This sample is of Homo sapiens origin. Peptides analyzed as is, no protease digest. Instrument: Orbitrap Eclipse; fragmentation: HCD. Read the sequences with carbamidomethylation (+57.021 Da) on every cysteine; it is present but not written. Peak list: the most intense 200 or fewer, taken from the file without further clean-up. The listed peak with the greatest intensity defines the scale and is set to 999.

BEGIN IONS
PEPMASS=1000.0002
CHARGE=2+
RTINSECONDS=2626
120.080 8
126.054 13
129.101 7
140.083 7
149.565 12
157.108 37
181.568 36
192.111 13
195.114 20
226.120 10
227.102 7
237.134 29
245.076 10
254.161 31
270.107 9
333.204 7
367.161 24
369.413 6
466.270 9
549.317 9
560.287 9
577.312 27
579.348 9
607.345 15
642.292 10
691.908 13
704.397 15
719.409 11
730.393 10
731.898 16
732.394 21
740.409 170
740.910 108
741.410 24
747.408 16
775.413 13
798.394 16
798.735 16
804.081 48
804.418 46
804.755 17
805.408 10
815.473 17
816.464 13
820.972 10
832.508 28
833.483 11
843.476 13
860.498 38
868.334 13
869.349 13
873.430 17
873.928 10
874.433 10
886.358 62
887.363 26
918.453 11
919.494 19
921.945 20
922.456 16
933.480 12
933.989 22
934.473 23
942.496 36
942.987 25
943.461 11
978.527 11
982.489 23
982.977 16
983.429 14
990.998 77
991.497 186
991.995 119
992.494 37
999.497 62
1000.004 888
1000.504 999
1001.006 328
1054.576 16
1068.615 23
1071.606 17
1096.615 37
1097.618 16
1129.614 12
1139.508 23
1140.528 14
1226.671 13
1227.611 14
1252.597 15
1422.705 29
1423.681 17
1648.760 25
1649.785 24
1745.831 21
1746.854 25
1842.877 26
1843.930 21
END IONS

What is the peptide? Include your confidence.
RPPPEGLLPRPPGDSGNQD
Confidence in the match: firm, 99%
Runners-up: none

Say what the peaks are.
886.358 y9, 1139.508 y11, 1252.597 y12, 1422.705 y14, 1648.760 y16, 1745.831 y17, 873.430 y17^2+, 1842.877 y18, 921.945 y18^2+, 254.161 b2, 577.312 b5, 747.408 b7, 860.498 b8, 740.409 b14^2+, 933.480 b18^2+, 245.076 y2-17, 868.334 y9-18, 237.134 b2-17, 333.204 b3-18, 560.287 b5-17, 730.393 b7-17, 843.476 b8-17, 1096.615 b10-17, 731.898 b14-17^2+, 775.413 b15-17^2+, 549.317 a5, 832.508 a8, 990.998 precursor-18^2+, 991.497 precursor-17^2+, 1000.004 precursor^2+, 195.114 int. PP, 227.102 int. PE, 270.107 int. PGD, 367.161 int. PPGD, 607.345 int. PPEGLL, 732.394 b14-17^2+ M+1, 740.910 b14^2+ M+1, 741.410 b14^2+ M+2, 873.928 y17^2+ M+1, 874.433 y17^2+ M+2, 887.363 y9 M+1, 933.989 b18^2+ M+1, 991.995 precursor-17^2+ M+1, 992.494 precursor-17^2+ M+2, 1000.504 precursor^2+ M+1, 1001.006 precursor^2+ M+2, 1097.618 b10-17 M+1

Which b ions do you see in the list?
b2, b5, b7, b8, b14 and b18.

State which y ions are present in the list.
y9, y11, y12, y14, y16, y17 and y18.